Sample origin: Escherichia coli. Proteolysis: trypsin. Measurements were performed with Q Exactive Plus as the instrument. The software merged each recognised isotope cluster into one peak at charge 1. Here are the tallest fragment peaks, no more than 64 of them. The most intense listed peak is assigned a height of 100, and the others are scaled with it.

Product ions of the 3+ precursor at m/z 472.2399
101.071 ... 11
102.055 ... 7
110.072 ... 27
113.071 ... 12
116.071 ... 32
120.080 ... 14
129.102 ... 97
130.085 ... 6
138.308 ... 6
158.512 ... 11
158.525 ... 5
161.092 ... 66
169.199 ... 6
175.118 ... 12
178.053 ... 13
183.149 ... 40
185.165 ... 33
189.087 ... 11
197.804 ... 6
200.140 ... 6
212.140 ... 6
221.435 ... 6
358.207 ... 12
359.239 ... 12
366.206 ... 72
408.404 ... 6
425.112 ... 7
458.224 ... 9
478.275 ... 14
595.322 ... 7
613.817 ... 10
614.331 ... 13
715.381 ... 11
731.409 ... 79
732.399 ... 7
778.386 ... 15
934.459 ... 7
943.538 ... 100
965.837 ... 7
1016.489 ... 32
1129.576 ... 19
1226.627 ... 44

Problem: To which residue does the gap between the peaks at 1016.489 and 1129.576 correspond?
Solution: Measured gap 113.087 versus residue mass 113.084: a match to leucine or isoleucine (L/I).

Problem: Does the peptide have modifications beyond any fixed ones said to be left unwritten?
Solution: No, none to report.

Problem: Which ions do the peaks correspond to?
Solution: 175.118 is y1; 478.275 is y4; 778.386 is y7; 458.224 is y8++; 1016.489 is y9; 1129.576 is y10; 1226.627 is y11; 613.817 is y11++; 189.087 is b2; 161.092 is a2; 102.055 is imm(E); 110.072 is imm(H); 120.080 is imm(F)

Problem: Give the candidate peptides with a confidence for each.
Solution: TSPITHNGEGVFR, 99%

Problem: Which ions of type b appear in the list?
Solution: b2.

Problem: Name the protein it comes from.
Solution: Aminodeoxychorismate synthase component 2 (pabA, P00903), residues 104 to 116.

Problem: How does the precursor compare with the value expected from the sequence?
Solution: Calculation gives m/z 472.2406, hence an error of -1.6 ppm.